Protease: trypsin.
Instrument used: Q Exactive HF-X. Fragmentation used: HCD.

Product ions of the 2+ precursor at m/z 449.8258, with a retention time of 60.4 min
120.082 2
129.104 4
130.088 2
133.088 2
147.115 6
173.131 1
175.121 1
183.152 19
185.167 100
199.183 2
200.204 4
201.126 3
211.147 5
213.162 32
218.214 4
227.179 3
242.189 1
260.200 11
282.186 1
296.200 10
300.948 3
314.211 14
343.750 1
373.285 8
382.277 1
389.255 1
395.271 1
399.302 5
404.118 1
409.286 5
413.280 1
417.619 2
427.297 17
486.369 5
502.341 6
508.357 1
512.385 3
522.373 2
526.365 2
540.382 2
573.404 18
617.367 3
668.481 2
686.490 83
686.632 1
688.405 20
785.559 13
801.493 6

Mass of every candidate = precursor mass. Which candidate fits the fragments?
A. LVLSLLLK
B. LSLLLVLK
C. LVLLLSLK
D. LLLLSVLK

Answer: A

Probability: 99%
Fragment assignments: 129.104 -> y1-H2O, 130.088 -> y1-NH3, 147.115 -> y1, 173.131 -> int(LS-CO), 185.167 -> a2, 199.183 -> int(LL-CO), 201.126 -> int(LS), 213.162 -> b2, 227.179 -> int(LL), 242.189 -> y2-H2O, 260.200 -> y2, 296.200 -> int(LSL-H2O), 314.211 -> int(LSL), 343.750 -> y6²⁺, 373.285 -> y3, 395.271 -> b4-H2O, 413.280 -> b4, 427.297 -> int(LSLL), 486.369 -> y4, 508.357 -> b5-H2O, 526.365 -> b5, 573.404 -> y5, 668.481 -> y6-H2O, 686.490 -> y6, 785.559 -> y7